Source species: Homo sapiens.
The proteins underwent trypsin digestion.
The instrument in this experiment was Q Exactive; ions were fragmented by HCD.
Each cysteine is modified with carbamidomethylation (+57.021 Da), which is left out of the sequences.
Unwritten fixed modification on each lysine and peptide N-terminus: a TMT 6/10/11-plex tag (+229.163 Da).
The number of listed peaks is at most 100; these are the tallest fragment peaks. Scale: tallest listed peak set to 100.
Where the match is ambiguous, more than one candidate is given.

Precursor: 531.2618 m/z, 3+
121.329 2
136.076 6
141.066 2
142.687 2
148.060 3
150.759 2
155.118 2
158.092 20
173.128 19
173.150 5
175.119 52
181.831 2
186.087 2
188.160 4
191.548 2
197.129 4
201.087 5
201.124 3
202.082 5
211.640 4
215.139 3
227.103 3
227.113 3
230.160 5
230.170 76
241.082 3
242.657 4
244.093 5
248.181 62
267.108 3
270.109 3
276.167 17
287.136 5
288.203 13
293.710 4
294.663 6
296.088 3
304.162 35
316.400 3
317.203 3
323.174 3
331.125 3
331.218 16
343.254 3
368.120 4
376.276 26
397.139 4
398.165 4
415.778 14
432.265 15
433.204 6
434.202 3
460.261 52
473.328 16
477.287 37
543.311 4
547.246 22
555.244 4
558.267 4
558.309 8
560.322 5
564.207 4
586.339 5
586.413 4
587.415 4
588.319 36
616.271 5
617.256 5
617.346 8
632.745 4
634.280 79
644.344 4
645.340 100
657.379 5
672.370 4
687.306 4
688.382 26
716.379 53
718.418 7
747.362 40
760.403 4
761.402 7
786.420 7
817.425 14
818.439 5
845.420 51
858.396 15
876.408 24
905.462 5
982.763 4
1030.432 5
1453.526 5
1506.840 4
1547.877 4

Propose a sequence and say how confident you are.
1) TEQGAELSNEER, probability 99%

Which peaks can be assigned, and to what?
y1-17 158.092
int LS-28 173.128
y1 175.119
int QG 186.087
int AE 201.087
int LS 201.124
int SN 202.082
tag ion 230.170
int NE 244.093
y2-17 287.136
y2 304.162
int SNE 331.125
b1 331.218
a2 432.265
y3 433.204
b2 460.261
y4 547.246
a3 560.322
b3 588.319
y5-18 616.271
y5-17 617.256
a4 617.346
y5 634.280
b4 645.340
a5 688.382
b5 716.379
y6 747.362
a6 817.425
b6 845.420
y7-18 858.396
y7 876.408

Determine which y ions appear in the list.
y1, y2, y3, y4, y5, y6 and y7.

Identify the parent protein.
14-3-3 protein theta (YWHAQ, P27348), residues 30 to 41 (other genes whose proteins hold it: 1).